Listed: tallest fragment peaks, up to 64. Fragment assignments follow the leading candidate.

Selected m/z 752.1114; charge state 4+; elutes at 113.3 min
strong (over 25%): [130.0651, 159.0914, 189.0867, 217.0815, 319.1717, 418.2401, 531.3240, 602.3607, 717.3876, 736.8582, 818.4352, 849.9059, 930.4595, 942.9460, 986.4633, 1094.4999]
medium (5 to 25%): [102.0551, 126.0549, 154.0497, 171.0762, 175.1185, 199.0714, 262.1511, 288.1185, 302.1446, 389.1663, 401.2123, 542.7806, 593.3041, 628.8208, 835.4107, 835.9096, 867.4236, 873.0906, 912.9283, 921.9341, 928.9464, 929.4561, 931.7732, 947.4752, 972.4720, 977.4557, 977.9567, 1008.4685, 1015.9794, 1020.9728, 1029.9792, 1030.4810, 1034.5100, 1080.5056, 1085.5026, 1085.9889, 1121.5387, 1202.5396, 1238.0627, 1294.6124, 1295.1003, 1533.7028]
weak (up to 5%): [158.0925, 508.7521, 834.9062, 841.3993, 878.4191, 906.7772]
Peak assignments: y1 (175.1185), y2 (262.1511), y3 (319.1717), y4 (418.2401), y5 (531.3240), y6 (602.3607), y7 (717.3876), y8 (818.4352), y9 (947.4752), y10 (1034.5100), y11 (1121.5387), y14 (1533.7028), y23(3+) (873.0906), y24(3+) (906.7772), y25(3+) (930.4595), b2 (217.0815), b3 (288.1185), b4 (389.1663), b13(2+) (736.8582), b15(2+) (849.9059), b16(2+) (942.9460), b17(2+) (986.4633), b18(2+) (1029.9792), b19(2+) (1094.4999), b21(2+) (1202.5396), b22(2+) (1238.0627), y1-NH3 (158.0925), y3-NH3 (302.1446), y4-NH3 (401.2123), y10-H2O(2+) (508.7521), b2-H2O (199.0714), b15-NH3(2+) (841.3993), b17-H2O(2+) (977.4557), b17-NH3(2+) (977.9567), b18-H2O(2+) (1020.9728), b19-H2O(2+) (1085.5026), b19-NH3(2+) (1085.9889), a2 (189.0867), imm E (102.0551), imm W (159.0914), b18(2+) isotope (1030.4810)
Proposed sequence: SEATPYRPLERGDPEWSSETDALVGSR
ID confidence: 99%
PTMs: none
Calculated mass: 3004.4163 Da
Bond coverage: 16 of 26
From protein: Transmembrane protein 179B (TMEM179B, Q7Z7N9)
Protein positions: 189-215
Precursor neutral mass: 3004.416 Da

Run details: Taxon: Homo sapiens. Sample conditions: method: Q Exactive, LC-MS/MS. Protease used: trypsin. Frag. method: HCD.